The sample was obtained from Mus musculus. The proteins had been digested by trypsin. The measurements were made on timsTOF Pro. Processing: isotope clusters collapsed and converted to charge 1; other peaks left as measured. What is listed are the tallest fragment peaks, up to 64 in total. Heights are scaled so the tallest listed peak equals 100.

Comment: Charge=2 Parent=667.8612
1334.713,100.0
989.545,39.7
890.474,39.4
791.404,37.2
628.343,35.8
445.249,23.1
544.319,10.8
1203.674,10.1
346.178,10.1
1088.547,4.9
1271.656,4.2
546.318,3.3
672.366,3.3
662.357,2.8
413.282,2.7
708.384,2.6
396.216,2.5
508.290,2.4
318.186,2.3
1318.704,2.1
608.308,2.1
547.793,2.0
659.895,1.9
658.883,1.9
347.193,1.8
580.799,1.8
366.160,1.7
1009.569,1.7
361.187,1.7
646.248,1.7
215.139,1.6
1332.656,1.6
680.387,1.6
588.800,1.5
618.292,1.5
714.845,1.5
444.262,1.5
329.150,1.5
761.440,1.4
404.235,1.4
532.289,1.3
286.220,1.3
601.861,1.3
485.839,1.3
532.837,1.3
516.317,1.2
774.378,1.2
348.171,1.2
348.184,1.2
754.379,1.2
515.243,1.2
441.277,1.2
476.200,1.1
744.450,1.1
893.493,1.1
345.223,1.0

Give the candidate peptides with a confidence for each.
#1 MK(hib)VVYPAVEGR: 90%

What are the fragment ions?
- 318.186: a_2
- 329.150: b_2-NH3
- 346.178: b_2
- 361.187: y_3
- 445.249: b_3
- 544.319: b_4
- 580.799: b_10 2+
- 628.343: y_6
- 774.378: y_7-NH3
- 791.404: y_7
- 890.474: y_8
- 989.545: y_9
- 1203.674: y_10
- 1334.713: prec

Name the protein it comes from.
5'-nucleotidase (Nt5e, Q61503), residues 537 to 547.

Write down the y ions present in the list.
y3, y6, y7, y8, y9 and y10.

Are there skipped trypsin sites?
None were missed.